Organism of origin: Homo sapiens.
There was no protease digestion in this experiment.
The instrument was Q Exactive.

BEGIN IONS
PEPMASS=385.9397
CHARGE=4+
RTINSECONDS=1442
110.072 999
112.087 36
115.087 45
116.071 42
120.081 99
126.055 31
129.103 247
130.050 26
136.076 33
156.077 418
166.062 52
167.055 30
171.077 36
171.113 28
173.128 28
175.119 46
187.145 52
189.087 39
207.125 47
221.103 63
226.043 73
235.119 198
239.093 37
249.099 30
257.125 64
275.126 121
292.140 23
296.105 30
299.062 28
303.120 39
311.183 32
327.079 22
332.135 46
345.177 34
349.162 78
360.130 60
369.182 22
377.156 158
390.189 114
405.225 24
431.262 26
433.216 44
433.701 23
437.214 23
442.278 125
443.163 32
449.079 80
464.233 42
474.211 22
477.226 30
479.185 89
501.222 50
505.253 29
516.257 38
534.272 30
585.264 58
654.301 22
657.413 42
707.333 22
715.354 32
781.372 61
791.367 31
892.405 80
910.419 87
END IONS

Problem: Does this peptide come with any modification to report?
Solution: Yes, as follows: cyclisation to pyroglutamate on the N-terminus.

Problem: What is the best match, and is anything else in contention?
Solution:
1. [Gln->pyro-Glu]-QQHPPTHTLQPHH [very high]

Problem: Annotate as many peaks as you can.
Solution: 110.072 (immonium H), 156.077 (y1), 207.125 (HP-CO internal), 235.119 (HP internal), 275.126 (y2-H2O), 349.162 (a3), 360.130 (b3-NH3), 377.156 (b3), 390.189 (y3), 437.214 (PTHT internal), 474.211 (b4), 477.226 (y8-NH3²⁺), 501.222 (y4-NH3), 534.272 (y9²⁺), 654.301 (b6-H2O), 715.354 (y12²⁺), 791.367 (b7-H2O), 892.405 (b8-H2O), 910.419 (b8)